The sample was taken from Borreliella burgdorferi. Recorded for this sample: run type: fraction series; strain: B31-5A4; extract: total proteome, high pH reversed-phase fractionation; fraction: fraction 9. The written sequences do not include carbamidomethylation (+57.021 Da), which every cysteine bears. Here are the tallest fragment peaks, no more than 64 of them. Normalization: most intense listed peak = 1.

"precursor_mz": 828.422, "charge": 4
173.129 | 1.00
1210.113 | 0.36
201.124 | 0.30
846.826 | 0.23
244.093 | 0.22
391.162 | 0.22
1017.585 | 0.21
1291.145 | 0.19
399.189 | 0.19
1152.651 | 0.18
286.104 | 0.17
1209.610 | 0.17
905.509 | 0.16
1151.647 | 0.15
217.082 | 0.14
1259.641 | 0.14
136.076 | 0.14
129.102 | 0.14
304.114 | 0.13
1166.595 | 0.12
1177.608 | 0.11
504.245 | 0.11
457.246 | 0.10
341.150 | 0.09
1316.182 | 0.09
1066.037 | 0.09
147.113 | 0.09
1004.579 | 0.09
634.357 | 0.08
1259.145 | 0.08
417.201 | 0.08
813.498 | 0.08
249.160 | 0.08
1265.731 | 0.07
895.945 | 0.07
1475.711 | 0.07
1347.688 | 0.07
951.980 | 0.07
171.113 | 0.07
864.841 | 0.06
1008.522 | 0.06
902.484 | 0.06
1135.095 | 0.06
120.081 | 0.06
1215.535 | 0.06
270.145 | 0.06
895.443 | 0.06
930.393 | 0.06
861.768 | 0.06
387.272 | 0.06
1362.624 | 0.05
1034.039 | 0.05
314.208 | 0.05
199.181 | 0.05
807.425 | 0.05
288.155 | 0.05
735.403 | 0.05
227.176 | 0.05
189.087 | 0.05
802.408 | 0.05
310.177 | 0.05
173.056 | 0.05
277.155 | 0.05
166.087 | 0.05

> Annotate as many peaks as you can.
120.081 -> imm. F | 129.102 -> y1-18 | 136.076 -> imm. Y | 147.113 -> y1 | 171.113 -> internal-AV | 173.129 -> a2 | 189.087 -> internal-SE-28 | 199.181 -> internal-IL-28 | 201.124 -> b2 | 217.082 -> internal-SE | 227.176 -> internal-IL | 249.160 -> internal-LY-28 | 270.145 -> b3-18 | 277.155 -> internal-LY | 286.104 -> internal-SES-18 | 288.155 -> b3 | 304.114 -> internal-SES | 310.177 -> y2 | 314.208 -> internal-SIL | 391.162 -> internal-DKM(+15.99) | 399.189 -> b4-18 | 417.201 -> b4 | 457.246 -> y3 | 802.408 -> y13^2 | 895.443 -> y15^2 | 895.945 -> y15^2+i | 902.484 -> y7 | 951.980 -> y16^2 | 1008.522 -> y17^2 | 1034.039 -> y18-64^2 | 1066.037 -> y18^2 | 1177.608 -> y21-64^2 | 1209.610 -> y21^2 | 1210.113 -> y21^2+i | 1259.145 -> y22-64^2 | 1259.641 -> y22-64^2+i | 1291.145 -> y22^2 | 1347.688 -> y23^2 | 1362.624 -> y11 | 1475.711 -> y12

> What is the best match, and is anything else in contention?
SISESILYSSIDLLADKLEESDKM(+15.99)AVFYK (prob. 99%)